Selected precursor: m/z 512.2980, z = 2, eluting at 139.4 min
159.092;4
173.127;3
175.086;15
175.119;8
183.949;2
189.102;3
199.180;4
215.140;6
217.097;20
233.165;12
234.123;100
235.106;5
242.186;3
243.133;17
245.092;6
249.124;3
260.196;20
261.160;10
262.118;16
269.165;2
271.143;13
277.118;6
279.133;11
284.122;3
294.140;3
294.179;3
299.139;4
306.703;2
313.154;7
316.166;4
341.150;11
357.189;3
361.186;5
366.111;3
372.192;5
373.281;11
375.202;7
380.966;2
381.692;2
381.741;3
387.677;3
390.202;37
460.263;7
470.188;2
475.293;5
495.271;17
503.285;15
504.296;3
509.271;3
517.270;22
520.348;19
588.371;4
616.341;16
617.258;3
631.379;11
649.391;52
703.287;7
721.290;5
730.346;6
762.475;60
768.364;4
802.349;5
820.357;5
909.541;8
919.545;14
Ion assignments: 260.196 -> y2, 373.281 -> y3, 520.348 -> y4, 649.391 -> y5, 762.475 -> y6, 381.741 -> y6^2, 909.541 -> y7, 262.118 -> b2, 375.202 -> b3, 242.186 -> y2-H2O, 631.379 -> y5-H2O, 245.092 -> b2-NH3, 357.189 -> b3-H2O, 234.123 -> a2, 215.140 -> internal-LE-CO, 233.165 -> internal-FL-CO, 243.133 -> internal-LE, 249.124 -> internal-EF-CO, 261.160 -> internal-FL, 277.118 -> internal-EF, 372.192 -> internal-FLE-H2O, 390.202 -> internal-FLE, 503.285 -> internal-LEFL
Peptide call: NFLEFLLK
P(correct): 99%
Modifications: none; Monoisotopic mass: 1022.5801 Da; Cleavages seen: 6 of 7; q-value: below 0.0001; Protein: Phosphoglycerate mutase (pgmA, O67797); Protein's organism: Aquifex aeolicus; Precursor neutral mass: 1022.581 Da; Order taken from the database: L7-K8

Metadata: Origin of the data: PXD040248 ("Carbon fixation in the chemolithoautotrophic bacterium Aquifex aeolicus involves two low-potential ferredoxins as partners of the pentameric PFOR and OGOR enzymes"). The material is from Aquifex aeolicus. Proteolytic enzyme: trypsin. Spectra from Q Exactive, fragmentation method HCD.